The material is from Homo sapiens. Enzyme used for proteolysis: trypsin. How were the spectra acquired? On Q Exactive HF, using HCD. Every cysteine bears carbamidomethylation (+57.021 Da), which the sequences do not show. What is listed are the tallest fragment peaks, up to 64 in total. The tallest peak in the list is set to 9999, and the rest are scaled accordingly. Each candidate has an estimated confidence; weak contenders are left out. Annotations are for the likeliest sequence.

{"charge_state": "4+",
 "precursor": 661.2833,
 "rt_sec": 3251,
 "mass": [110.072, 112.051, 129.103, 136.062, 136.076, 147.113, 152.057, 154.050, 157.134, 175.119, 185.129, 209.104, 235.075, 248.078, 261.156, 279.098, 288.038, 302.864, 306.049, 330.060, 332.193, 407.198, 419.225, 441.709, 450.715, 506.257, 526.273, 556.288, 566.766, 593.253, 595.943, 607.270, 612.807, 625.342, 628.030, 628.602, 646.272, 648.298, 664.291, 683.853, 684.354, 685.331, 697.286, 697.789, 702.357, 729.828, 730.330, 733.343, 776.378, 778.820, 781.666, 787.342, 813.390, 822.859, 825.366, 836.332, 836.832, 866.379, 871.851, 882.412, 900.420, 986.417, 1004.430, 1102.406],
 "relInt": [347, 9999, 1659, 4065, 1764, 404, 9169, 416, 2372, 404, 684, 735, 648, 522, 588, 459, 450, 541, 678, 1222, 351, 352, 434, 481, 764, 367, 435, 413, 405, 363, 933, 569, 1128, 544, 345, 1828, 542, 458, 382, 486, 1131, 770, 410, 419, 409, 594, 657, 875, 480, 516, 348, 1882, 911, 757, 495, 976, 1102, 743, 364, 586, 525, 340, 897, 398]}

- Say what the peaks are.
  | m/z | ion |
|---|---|
| 147.11 | y1 |
| 261.16 | y2 |
| 332.19 | y3 |
| 419.23 | y4 |
| 506.26 | y5 |
| 1102.41 | y10 |
| 697.29 | y12²⁺ |
| 778.82 | y13²⁺ |
| 836.33 | y14²⁺ |
| 871.85 | y15²⁺ |
| 185.13 | b2 |
| 556.29 | b5 |
| 685.33 | b6 |
| 813.39 | b7 |
| 407.20 | b7²⁺ |
| 900.42 | b8 |
| 450.72 | b8²⁺ |
| 129.10 | y1-H2O |
| 1004.43 | y10-H3PO4 |
| 566.77 | y11-H3PO4²⁺ |
| 648.30 | y12-H3PO4²⁺ |
| 729.83 | y13-H3PO4²⁺ |
| 787.34 | y14-H3PO4²⁺ |
| 822.86 | y15-H3PO4²⁺ |
| 866.38 | y16-H3PO4²⁺ |
| 882.41 | b8-H2O |
| 441.71 | b8-H2O²⁺ |
| 157.13 | a2 |
| 110.07 | imm(H) |
| 136.08 | imm(Y) |
| 697.79 | y12²⁺ M+1 |
| 730.33 | y13-H3PO4²⁺ M+1 |
| 836.83 | y14²⁺ M+1 |

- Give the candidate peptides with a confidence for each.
  AIAHYEQSADYYKGEES[+79.9663]NSSANK (good)

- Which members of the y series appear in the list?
  y1, y2, y3, y4, y5, y10, y12, y13, y14 and y15.

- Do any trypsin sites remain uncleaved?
  Number missed: 1, directly after K13.

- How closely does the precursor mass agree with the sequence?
  The calculated m/z comes out at 661.2815, for an error of +2.7 ppm.

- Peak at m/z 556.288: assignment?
  m/z 556.288 = b5; the first 5 residues (AIAHY), charge 1+.